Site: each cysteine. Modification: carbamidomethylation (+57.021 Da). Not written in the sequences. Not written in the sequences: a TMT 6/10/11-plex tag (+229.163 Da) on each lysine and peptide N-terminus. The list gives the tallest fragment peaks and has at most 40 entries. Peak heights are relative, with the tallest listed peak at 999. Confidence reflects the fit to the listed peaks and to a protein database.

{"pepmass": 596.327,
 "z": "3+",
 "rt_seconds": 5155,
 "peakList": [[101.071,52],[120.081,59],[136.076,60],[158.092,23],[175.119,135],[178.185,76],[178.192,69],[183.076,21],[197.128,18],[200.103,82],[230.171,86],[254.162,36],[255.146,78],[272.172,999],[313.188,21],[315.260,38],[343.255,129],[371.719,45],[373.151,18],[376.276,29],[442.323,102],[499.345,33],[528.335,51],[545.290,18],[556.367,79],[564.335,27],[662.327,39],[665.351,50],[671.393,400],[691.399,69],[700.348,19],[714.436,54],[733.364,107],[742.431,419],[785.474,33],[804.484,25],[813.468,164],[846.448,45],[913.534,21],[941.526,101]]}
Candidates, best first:
- IVGGN[+0.9840]AAQLAQFDPR: firm, 99%
Modifications: deamidation on N5; Explained intensity: 85%; Bonds covered: 12 of 14; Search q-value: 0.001; Protein match: Glycerol-3-phosphate dehydrogenase [NAD(+)], cytoplasmic (GPD1, P21695); Protein positions: 21-35; Neutral mass: 1785.959 Da; Residues whose order the peaks leave open: Q11-D13
Marked peaks: y1 = 175.119, y2 = 272.172, y5 = 662.327, y6 = 733.364, y7 = 846.448, b1 = 343.255, b2 = 442.323, b3 = 499.345, b4 = 556.367, b5 = 671.393, b6 = 742.431, b7 = 813.468, b8 = 941.526, y1-NH3 = 158.092, y2-H2O = 254.162, y2-NH3 = 255.146, a1 = 315.260, a6 = 714.436, a7 = 785.474, a8 = 913.534, internal AQ = 200.103, internal AQL = 313.188, Q immonium = 101.071, F immonium = 120.081, whole tag = 230.171

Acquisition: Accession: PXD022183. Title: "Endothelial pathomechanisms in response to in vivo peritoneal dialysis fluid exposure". The sample originates from Homo sapiens. Proteins were proteolysed with trypsin. The spectra come from Q Exactive, and fragmentation was by HCD.